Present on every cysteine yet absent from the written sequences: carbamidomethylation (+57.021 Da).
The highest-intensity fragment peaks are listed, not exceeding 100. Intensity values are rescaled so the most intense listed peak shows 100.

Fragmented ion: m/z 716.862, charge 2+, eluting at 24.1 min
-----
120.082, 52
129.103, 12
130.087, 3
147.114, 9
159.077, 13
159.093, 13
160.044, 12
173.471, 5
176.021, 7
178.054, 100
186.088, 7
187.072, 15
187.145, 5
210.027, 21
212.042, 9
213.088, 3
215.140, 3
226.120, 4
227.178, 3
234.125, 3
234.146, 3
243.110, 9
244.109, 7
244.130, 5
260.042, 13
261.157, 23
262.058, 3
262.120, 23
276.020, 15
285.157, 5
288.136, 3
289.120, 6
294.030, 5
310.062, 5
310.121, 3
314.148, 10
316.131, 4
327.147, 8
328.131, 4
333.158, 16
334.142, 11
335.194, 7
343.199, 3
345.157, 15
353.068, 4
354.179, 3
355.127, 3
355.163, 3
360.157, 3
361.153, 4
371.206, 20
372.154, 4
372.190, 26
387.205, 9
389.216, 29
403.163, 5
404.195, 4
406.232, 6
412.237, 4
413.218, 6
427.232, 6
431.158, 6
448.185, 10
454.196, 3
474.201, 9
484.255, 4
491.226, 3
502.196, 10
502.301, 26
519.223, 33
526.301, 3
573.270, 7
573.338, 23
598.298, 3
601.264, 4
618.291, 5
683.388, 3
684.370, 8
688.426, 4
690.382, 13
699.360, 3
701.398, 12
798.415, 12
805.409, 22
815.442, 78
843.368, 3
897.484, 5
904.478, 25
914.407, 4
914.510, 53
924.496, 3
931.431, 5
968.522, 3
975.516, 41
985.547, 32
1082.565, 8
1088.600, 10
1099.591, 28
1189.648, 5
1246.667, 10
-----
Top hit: DAFNAVNQAIQNK (0.99)
Order not fixed by the main ion series: D1-A2
Assigned peaks: 815.442 [y7], 914.510 [y8], 120.082 [F immonium], 519.223 [b5], 985.547 [y9], 389.216 [y3], 1099.591 [y10], 502.301 [y4], 372.190 [y3-NH3], 262.120 [int FN], 261.157 [y2], 573.338 [y5], 371.206 [y3-H2O], 333.158 [int AFN], 187.072 [b2], 159.077 [a2], 701.398 [y6], 798.415 [y7-NH3], 129.103 [y1-H2O], 334.142 [b3], 1246.667 [y11], 314.148 [int NQA], 502.196 [b5-NH3], 448.185 [b4], 147.114 [y1], 243.110 [int NQ], 1082.565 [y10-NH3], 684.370 [y6-NH3], 186.088 [int NA], 427.232 [int NQAI], 431.158 [b4-NH3], 413.218 [int AVNQ], 285.157 [int NAV], 618.291 [b6], 931.431 [b9], 897.484 [y8-NH3], 244.130 [y2-NH3], 914.407 [b9-NH3], 601.264 [b6-NH3], 316.131 [b3-H2O], 404.195 [int AFNA], 130.087 [y1-NH3], 843.368 [b8-NH3], 491.226 [a5], 968.522 [y9-NH3], 234.125 [int FN-CO]

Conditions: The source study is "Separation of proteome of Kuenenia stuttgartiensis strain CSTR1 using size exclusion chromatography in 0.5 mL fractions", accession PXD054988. The sample analysed here came from Candidatus Kuenenia stuttgartensis. Proteins were cut into peptides with trypsin. Measured on Orbitrap Fusion (HCD).